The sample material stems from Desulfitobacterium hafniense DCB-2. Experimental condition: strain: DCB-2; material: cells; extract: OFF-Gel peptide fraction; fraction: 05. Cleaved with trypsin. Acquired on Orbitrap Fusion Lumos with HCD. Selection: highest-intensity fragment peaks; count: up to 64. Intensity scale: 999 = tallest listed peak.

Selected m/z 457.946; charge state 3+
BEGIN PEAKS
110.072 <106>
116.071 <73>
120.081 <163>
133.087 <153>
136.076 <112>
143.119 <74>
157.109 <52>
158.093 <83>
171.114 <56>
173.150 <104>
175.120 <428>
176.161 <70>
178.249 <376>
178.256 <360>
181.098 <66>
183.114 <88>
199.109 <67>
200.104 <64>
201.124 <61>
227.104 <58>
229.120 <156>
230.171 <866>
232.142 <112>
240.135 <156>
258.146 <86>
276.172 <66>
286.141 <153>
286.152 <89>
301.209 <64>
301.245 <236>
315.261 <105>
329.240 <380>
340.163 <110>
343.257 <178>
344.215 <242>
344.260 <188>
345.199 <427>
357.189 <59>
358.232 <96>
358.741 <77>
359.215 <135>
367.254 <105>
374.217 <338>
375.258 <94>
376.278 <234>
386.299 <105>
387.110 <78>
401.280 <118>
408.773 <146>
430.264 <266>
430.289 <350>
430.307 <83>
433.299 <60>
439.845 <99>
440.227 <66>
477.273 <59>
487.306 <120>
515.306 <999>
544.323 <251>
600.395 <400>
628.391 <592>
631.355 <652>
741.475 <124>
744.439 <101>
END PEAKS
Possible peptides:
  (tmt)-VEGILSGIAQR (confidence 99%)
Elemental formula: C57[13C]4H107N16[15N]O18
Theoretical neutral mass: 1370.8085 Da
Bond coverage: 8 of 10
Source protein: Flagellar protein (Dhaf_4139, B8FTQ5)
Protein positions: 129-139
Organism: Desulfitobacterium hafniense
Neutral mass: 1370.816 Da
Fragment annotation:
515.31 b3
230.17 intact tag
631.36 y6
628.39 b4
175.12 y1
600.40 a4
329.24 b1
430.29 a2
374.22 y3
544.32 y5
301.25 a1
240.14 int(LSG-H2O)
741.48 b5
487.31 y4
744.44 y7
286.15 y2-NH3
258.15 int(LSG)
158.09 y1-NH3
357.19 y3-NH3
157.11 y1-H2O